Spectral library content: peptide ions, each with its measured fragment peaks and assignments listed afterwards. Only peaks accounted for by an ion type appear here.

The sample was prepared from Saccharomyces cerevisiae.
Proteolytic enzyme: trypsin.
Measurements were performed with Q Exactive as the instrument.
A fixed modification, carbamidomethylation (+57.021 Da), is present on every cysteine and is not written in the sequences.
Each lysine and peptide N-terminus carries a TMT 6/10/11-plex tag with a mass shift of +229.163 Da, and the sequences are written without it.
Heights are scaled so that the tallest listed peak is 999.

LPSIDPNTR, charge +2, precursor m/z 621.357
• 112.087 = 36 imm R-NH3
• 157.097 = 24 int. PS-CO
• 158.093 = 31 y1-NH3+
• 167.082 = 22 int. PS-H2O
• 175.119 = 139 y1+
• 185.092 = 51 int. PS
• 212.104 = 69 int. PN
• 216.098 = 18 int. NT
• 230.171 = 842 tag ion
• 259.141 = 31 y2-NH3+
• 276.167 = 38 y2+
• 313.151 = 33 int. PNT
• 315.260 = 299 a1+
• 343.255 = 320 b1+
• 373.184 = 40 y3-NH3+
• 413.204 = 84 int. PSID
• 469.253 = 43 y4-H2O+
• 470.233 = 92 y4-NH3+
• 487.263 = 999 y4+
• 527.340 = 54 b3+
• 612.429 = 24 a4+
• 640.424 = 29 b4+
• 755.452 = 250 b5+
• 802.409 = 21 y7+
• 899.459 = 180 y8+
Estimated confidence: 0.99

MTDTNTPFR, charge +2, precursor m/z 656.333
• 120.081 = 68 imm F
• 158.093 = 48 y1-NH3+
• 175.119 = 248 y1+
• 230.171 = 999 tag ion
• 305.162 = 59 y2-NH3+
• 333.217 = 73 a1+
• 361.212 = 63 b1+
• 402.215 = 225 y3-NH3+
• 419.241 = 87 y3+
• 462.261 = 46 b2+
• 577.287 = 236 b3+
• 678.335 = 94 b4+
• 735.381 = 270 y6+
• 792.377 = 192 b5+
• 865.432 = 93 a6+
• 875.416 = 53 b6-H2O+
• 893.424 = 84 b6+
• 951.455 = 77 y8+
Estimated confidence: 0.99